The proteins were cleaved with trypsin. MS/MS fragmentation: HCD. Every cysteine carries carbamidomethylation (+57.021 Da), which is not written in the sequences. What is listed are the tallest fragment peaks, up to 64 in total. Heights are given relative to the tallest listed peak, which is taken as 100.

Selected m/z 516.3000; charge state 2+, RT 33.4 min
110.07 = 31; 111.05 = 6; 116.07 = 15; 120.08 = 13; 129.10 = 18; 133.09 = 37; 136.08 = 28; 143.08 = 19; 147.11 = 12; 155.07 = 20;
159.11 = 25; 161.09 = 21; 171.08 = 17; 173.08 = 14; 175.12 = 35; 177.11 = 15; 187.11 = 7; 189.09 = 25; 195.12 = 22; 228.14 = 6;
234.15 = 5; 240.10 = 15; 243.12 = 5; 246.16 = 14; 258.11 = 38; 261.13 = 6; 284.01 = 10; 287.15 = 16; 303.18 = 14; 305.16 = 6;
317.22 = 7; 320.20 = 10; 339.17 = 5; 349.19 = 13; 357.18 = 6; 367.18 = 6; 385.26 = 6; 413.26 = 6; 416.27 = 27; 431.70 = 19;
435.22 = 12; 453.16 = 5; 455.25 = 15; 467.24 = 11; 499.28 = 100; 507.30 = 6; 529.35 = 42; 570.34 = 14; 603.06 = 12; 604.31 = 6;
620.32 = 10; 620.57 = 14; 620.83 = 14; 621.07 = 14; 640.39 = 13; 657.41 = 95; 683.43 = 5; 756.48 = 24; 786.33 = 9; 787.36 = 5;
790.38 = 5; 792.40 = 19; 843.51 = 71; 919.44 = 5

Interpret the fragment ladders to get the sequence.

With m/z 516.3000 and charge 2+, the precursor has a neutral mass of 1030.585 Da.

y ladder as read from the C-terminus, with water plus a proton (19.018) as the base:
y1 175.12: +156.10 = R
y2 303.18: +128.06 = Q
y3 416.27: +113.09 = L/I
y4 529.35: +113.08 = L/I
y5 657.41: +128.06 = Q
y6 756.48: +99.07 = V
y7 843.51: +87.03 = S
How far from the last y ion to MH+? 188.08 = a gap, perhaps S + T

Combined: (188.08 Da)SVQLLQR. These steps give only the mass of each gap. Leu and Ile weigh the same, so both are written L.

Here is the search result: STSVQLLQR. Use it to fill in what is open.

ST accounts for the 188.08 gap (calc. 188.080).
Calculated mass 1030.577 Da; observed 1030.585 Da.

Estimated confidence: 99%
Peak labels:
ion	m/z
y1 +R	175.12
y2 +Q	303.18
y3 +L	416.27
y4 +L	529.35
y5 +Q	657.41
y6 +V	756.48
y7 +S	843.51
b2 +ST	189.09
y5-NH3	640.39
y7-H2O^2	413.26
b2-H2O	171.08
b3-H2O	258.11
b4-H2O	357.18
a2	161.09
precursor-H2O^2	507.30